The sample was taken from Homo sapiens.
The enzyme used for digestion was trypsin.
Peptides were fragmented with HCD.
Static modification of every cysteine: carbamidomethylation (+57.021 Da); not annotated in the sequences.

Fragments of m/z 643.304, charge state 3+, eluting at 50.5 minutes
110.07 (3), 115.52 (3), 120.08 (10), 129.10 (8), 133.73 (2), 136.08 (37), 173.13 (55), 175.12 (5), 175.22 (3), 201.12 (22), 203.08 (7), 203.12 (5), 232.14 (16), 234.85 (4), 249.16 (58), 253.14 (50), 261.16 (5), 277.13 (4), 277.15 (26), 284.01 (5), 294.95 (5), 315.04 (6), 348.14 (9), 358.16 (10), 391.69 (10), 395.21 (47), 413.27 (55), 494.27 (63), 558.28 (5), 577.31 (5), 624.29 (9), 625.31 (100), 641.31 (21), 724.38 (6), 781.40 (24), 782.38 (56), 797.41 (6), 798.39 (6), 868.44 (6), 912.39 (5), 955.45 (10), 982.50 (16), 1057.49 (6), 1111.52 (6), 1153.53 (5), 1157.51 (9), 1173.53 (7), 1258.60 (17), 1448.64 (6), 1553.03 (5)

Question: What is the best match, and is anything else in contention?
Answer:
* YIFSM(+15.99)ISDSSGVMVYGR, confident

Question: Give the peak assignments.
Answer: 120.08 -> imm F | 136.08 -> imm Y | 173.13 -> int(IS-CO) | 175.12 -> y(1) | 201.12 -> int(IS) | 232.14 -> y(2) | 249.16 -> a(2) | 277.15 -> b(2) | 395.21 -> y(3) | 494.27 -> y(4) | 625.31 -> y(5) | 724.38 -> y(6) | 781.40 -> y(7) | 868.44 -> y(8) | 955.45 -> y(9) | 1157.51 -> y(11)

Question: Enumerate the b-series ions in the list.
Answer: b2.

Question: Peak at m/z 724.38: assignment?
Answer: Ion: y(6). m/z: 724.38. Corresponds to the last 6 residues (VMVYGR), charge 1+.

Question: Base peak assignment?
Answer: m/z 625.31 is assigned as y(5), that is, the last 5 residues (MVYGR), charge 1+.

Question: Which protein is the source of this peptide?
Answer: Dystrobrevin alpha (DTNA, Q9Y4J8), residues 150 to 166.